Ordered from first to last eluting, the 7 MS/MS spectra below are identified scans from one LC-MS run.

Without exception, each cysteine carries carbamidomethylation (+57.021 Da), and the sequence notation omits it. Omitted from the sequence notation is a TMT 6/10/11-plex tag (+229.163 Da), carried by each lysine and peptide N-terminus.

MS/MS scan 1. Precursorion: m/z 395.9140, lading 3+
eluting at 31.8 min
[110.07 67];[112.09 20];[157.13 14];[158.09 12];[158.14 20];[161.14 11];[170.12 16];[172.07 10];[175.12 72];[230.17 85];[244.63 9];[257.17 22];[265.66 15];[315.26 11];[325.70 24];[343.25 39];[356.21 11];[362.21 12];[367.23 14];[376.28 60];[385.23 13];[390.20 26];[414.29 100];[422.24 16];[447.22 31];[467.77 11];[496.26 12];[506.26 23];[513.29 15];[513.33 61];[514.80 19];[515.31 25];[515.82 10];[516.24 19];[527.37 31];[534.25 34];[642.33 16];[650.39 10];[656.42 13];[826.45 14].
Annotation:
ion	m/z
y1	175.12
y4²⁺	265.66
y7²⁺	422.24
b1	343.25
b2	414.29
b3	527.37
b4	656.42
y1-NH3	158.09
y3-NH3	385.23
y4-NH3	513.29
y5-NH3	642.33
y7-NH3	826.45
a1	315.26
imm R-NH3	112.09
intact tag	230.17
Putative peptide: IAIEQARR (confident)
Mods: only the fixed ones
Molecular formula: C48[13C]4H93N16[15N]O14
Residues the ladder does not order: Q5-R7

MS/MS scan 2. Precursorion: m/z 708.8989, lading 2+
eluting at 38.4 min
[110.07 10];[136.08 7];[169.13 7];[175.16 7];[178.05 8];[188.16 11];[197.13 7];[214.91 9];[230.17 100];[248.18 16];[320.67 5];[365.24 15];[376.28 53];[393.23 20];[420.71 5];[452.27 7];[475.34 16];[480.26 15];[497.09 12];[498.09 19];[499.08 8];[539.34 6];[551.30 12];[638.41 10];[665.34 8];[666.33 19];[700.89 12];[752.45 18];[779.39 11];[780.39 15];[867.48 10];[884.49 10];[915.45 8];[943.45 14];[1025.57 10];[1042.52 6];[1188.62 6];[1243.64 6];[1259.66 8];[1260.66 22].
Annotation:
ion	m/z
y1	376.28
y2	475.34
y3	638.41
y4	752.45
b1	393.23
b2	480.26
b3	551.30
b4	665.34
b5	779.39
a1	365.24
a2	452.27
imm Y	136.08
intact tag	230.17
Putative peptide: YSANNYVK (confident)
Mods: only the fixed ones
Molecular formula: C59[13C]8H103N13[15N]2O18
Residues the ladder does not order: none

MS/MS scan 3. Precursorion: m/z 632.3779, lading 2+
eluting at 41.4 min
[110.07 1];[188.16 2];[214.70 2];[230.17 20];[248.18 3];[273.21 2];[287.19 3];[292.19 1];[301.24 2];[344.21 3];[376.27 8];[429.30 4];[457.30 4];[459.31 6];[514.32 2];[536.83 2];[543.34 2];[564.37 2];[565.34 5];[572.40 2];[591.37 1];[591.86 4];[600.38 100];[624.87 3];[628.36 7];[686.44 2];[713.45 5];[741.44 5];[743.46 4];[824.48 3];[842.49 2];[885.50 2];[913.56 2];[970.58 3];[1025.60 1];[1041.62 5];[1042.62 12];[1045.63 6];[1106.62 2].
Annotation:
ion	m/z
y1	376.27
b1	287.19
b2	344.21
b3	457.30
b4	514.32
b5	628.36
b6	741.44
y2-CH4SO	459.31
y3-CH4SO	572.40
y4-CH4SO	686.44
y5-CH4SO	743.46
y7-CH4SO	913.56
b7-CH4SO	824.48
a3	429.30
a6	713.45
precursor-CH4SO²⁺	600.38
intact tag	230.17
Putative peptide: GGLGNLM[+15.9949]K (probable)
Mods: oxidation on M7
Molecular formula: C49[13C]8H100N12[15N]2O15S
Residues the ladder does not order: none

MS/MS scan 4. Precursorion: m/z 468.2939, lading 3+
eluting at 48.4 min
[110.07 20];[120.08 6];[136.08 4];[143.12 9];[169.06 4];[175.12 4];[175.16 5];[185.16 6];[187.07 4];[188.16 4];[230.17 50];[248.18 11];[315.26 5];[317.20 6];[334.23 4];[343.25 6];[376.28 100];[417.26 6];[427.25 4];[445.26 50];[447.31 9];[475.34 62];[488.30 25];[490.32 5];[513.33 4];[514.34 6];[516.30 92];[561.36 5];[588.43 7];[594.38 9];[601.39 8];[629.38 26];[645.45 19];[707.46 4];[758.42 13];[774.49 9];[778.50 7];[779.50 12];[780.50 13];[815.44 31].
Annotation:
ion	m/z
y1	376.28
y2	475.34
y3	588.43
y4	645.45
y5	774.49
b1	317.20
b2	445.26
b3	516.30
b4	629.38
b5	758.42
b6	815.44
b2-H2O	427.25
a2	417.26
a3	488.30
a4	601.39
int EG-H2O	169.06
int EG	187.07
intact tag	230.17
Putative peptide: SQAIEGLVK (confident)
Mods: only the fixed ones
Molecular formula: C57[13C]8H113N13[15N]2O18
Residues the ladder does not order: none

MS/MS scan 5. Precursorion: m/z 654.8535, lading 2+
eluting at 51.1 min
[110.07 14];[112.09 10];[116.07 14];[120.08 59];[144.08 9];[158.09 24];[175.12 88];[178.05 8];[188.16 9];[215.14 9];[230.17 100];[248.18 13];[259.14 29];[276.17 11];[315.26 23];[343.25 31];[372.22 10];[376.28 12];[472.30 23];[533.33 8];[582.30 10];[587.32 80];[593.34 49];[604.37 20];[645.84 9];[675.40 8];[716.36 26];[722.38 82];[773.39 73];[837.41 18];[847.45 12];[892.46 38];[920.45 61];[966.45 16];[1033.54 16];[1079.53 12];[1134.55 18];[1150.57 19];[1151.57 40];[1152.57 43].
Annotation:
ion	m/z
y1	175.12
y2	276.17
y5	593.34
y6	722.38
y7	837.41
y8	966.45
b1	343.25
b2	472.30
b3	587.32
b4	716.36
b5	773.39
b6	920.45
b7	1033.54
y1-NH3	158.09
y2-NH3	259.14
y3-NH3	372.22
a1	315.26
a6	892.46
precursor-H2O²⁺	645.84
int LT	215.14
imm R-NH3	112.09
imm F	120.08
intact tag	230.17
Putative peptide: LEDEGFLTR (confident)
Mods: only the fixed ones
Molecular formula: C55[13C]4H94N13[15N]O19
Residues the ladder does not order: none

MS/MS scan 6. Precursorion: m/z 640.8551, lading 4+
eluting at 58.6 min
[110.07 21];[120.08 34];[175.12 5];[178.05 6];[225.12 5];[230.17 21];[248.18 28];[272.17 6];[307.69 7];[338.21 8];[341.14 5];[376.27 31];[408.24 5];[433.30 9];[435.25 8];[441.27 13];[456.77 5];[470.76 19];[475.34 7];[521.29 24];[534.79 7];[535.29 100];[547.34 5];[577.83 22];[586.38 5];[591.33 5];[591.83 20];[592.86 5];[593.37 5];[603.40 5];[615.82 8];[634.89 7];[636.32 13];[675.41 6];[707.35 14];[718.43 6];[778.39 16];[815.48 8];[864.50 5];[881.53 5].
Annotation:
ion	m/z
y1	376.27
y2	475.34
y3	603.40
y4	718.43
y5	815.48
y5²⁺	408.24
b3	636.32
b4	707.35
b5	778.39
y3-NH3	586.38
y6-NH3²⁺	435.25
int PDQ	341.14
imm F	120.08
intact tag	230.17
Putative peptide: EYNAAPPLQGFGISAPDQVK (probable)
Mods: only the fixed ones
Molecular formula: C111[13C]8H184N26[15N]2O34
Residues the ladder does not order: E1-N3, P6-A15

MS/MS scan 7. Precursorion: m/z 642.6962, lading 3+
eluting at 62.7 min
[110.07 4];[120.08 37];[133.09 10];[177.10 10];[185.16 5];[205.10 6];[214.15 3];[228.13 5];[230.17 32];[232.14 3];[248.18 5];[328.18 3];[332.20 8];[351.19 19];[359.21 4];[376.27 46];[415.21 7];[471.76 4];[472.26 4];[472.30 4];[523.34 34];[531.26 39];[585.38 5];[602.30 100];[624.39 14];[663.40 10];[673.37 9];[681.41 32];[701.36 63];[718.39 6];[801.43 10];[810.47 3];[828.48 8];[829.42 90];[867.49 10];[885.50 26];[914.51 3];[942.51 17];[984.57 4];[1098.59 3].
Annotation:
ion	m/z
y1	376.27
y2	523.34
y3	624.39
y4	681.41
y5	828.48
y6	885.50
y7	984.57
b1	359.21
b3	531.26
b4	602.30
b5	701.36
b6	829.42
b7	942.51
b9	1098.59
y4-H2O	663.40
y4-H2O²⁺	332.20
y5-H2O	810.47
y6-H2O	867.49
a5	673.37
a6	801.43
a7	914.51
int GF-CO	177.10
int GF	205.10
int VQ	228.13
imm F	120.08
intact tag	230.17
Putative peptide: EGDAVQLVGFGTFK (confident)
Mods: only the fixed ones
Molecular formula: C83[13C]8H142N18[15N]2O25
Residues the ladder does not order: G2-D3

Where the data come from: Enzyme: trypsin.